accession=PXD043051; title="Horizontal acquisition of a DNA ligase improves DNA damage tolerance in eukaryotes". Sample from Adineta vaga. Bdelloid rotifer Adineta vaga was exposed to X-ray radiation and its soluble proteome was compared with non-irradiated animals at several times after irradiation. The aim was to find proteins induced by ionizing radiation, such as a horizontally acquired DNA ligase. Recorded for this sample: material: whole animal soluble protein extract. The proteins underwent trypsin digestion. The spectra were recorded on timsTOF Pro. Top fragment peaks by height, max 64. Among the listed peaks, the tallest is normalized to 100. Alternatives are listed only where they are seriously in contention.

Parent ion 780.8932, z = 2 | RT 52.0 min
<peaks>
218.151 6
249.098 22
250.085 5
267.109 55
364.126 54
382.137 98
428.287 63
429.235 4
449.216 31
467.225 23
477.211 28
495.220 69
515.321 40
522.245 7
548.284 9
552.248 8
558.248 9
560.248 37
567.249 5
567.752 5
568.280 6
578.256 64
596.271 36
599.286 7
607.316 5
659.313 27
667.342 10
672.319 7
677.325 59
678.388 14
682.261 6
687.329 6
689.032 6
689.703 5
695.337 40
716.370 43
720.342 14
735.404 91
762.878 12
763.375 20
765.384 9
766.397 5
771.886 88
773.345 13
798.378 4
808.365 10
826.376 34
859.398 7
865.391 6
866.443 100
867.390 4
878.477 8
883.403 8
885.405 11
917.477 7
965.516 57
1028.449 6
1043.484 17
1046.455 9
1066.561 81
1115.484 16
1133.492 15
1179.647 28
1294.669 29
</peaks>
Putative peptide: EHDITVMGYSPLAK
Probability correct: 99%
Not ruled out: none
Mods: none
Elemental formula: C69H109N17O22S
Monoisotopic mass: 1559.7654 Da
Mass error: +4.1 ppm
Bond coverage: 11 of 13
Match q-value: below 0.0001
Residues whose order the peaks leave open: P11-L12, A13-K14
Assigned peaks:
y2	218.151
b2-18	249.098
b2	267.109
b3-18	364.126
b3	382.137
y4	428.287
int(DITV)	429.235
a4	467.225
b4-18	477.211
b4	495.220
y5	515.321
b10-18(2+)	558.248
b10(2+)	567.249
b10(2+)+i	567.752
b5-18	578.256
b5	596.271
a6	667.342
b12(2+)	672.319
b6-18	677.325
y6	678.388
b6	695.337
y13(2+)	716.370
y7	735.404
parent-18(2+)	771.886
a7	798.378
b7-18	808.365
b7	826.376
b8-18	865.391
y8	866.443
b8	883.403
y9	965.516
b9-18	1028.449
b9	1046.455
y10	1066.561
b10-18	1115.484
b10	1133.492
y11	1179.647
y12	1294.669